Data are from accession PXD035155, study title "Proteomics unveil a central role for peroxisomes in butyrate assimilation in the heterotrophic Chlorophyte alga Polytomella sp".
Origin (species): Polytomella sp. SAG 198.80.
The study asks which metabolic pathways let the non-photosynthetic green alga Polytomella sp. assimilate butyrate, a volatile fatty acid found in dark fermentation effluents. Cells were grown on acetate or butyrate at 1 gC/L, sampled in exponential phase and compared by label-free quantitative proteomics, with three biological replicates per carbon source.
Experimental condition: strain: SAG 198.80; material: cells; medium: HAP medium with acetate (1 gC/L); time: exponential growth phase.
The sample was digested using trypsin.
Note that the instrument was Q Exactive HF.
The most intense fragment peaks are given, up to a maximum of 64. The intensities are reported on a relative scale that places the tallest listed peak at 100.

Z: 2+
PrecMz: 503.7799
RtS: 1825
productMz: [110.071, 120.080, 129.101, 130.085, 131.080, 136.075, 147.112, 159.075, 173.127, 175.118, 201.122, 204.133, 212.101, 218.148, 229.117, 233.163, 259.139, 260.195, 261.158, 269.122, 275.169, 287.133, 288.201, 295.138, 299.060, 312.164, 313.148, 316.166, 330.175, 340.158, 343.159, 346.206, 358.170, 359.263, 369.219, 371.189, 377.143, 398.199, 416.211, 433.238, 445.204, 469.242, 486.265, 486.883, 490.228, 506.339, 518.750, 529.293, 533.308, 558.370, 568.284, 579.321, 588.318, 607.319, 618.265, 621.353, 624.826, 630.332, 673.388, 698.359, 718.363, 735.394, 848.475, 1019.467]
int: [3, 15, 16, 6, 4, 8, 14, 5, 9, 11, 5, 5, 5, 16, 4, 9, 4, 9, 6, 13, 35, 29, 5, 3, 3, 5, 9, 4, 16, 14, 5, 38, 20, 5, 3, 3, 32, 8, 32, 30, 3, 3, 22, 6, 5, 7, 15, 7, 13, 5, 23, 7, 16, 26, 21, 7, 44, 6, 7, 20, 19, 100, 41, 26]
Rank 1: ASINDFVLK (confident)
Modifications: none | Theoretical neutral mass: 1005.5495 Da | Precursor mass error: -4.2 ppm | Bonds covered: 7 of 8 | Neutral mass: 1005.545 Da
Matched peaks:
735.394	y6
848.475	y7
377.143	NDF internal
718.363	y6-NH3
129.101	y1-H2O
120.080	immonium F
147.112	y1
260.195	y2
621.353	y5
506.339	y4
130.085	y1-NH3
159.075	b2
490.228	INDF internal
359.263	y3
343.159	IND internal
131.080	a2